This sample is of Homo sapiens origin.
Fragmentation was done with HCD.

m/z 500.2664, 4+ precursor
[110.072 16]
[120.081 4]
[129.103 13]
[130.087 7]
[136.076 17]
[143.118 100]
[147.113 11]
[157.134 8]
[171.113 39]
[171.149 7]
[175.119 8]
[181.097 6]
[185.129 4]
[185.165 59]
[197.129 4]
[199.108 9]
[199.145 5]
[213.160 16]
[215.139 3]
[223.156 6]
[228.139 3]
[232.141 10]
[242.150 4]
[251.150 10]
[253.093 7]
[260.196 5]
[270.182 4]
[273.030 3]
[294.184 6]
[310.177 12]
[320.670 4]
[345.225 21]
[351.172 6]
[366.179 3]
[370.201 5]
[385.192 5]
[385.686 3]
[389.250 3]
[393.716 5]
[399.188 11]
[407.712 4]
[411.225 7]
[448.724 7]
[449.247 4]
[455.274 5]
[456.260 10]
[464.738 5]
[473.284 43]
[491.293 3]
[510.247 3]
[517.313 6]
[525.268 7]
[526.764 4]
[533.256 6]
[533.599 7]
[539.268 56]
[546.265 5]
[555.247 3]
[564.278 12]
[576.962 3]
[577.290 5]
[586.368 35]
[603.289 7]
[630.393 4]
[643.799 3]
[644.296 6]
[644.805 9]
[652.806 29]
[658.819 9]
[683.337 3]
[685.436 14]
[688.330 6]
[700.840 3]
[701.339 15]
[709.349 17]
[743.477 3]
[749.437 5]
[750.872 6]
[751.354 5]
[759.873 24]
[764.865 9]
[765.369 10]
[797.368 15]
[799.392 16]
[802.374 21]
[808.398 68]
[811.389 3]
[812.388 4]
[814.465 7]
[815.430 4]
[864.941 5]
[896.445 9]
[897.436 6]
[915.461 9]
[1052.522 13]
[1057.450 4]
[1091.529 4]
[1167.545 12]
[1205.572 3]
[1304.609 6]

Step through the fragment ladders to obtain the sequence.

Since the precursor at m/z 500.2664 has charge 4+, its neutral mass is 1997.036 Da.

y ladder (C-terminus first), start = water + proton (19.018):
y1 147.113: +128.095 = K
y2 310.177: +163.064 = Y
y3 411.225: +101.048 = T
y4 525.268: +114.043 = N
y5 688.330: +163.062 = Y
y6 802.374: +114.044 = N
y7 915.461: +113.087 = L/I
y8 1052.522: +137.061 = H
y9 1167.545: +115.023 = D
y10 1304.609: +137.064 = H
Whole peptide (MH+) minus the last y ion: 693.43 = a gap of unknown composition

b ladder, starting at 1.007 for a proton, read from the N-terminus:
b2 171.113: +170.106 = possibly A + V, or G + L/I
b3 270.182: +99.069 = V

Between the cleavages of b 270.182 and y 1304.609, by the precursor mass: 424.26 = a gap of unknown composition

Putting the steps together: <170.106>V<424.26>HDHLNYNTYK. This is not a full sequence. Read L as L or I.

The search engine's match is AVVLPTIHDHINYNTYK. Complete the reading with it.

AV weighs 170.106, for the gap of 170.106.
LPTI weighs 424.269, for the gap of 424.26.
Total: 1997.037 Da calculated, 1997.036 Da from the precursor.

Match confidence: confident
Peaks accounted for:
147.11: y1
310.18: y2
411.23: y3
525.27: y4
688.33: y5
802.37: y6
915.46: y7
1052.52: y8
526.76: y8++
1167.55: y9
1304.61: y10
652.81: y10++
709.35: y11++
759.87: y12++
808.40: y13++
539.27: y13+++
864.94: y14++
576.96: y14+++
171.11: b2
270.18: b3
129.10: y1-H2O
130.09: y1-NH3
643.80: y10-H2O++
644.30: y10-NH3++
700.84: y11-NH3++
750.87: y12-H2O++
751.35: y12-NH3++
799.39: y13-H2O++
143.12: a2
171.15: internal VV-CO
181.10: internal PT-H2O
185.17: internal VL-CO
197.13: internal TI-H2O
199.11: internal PT
199.15: internal VV
213.16: internal VL
215.14: internal TI
223.16: internal IH-CO
251.15: internal IH
253.09: internal HD
366.18: internal IHD
564.28: internal PTIHD
701.34: internal PTIHDH
110.07: imm. H
136.08: imm. Y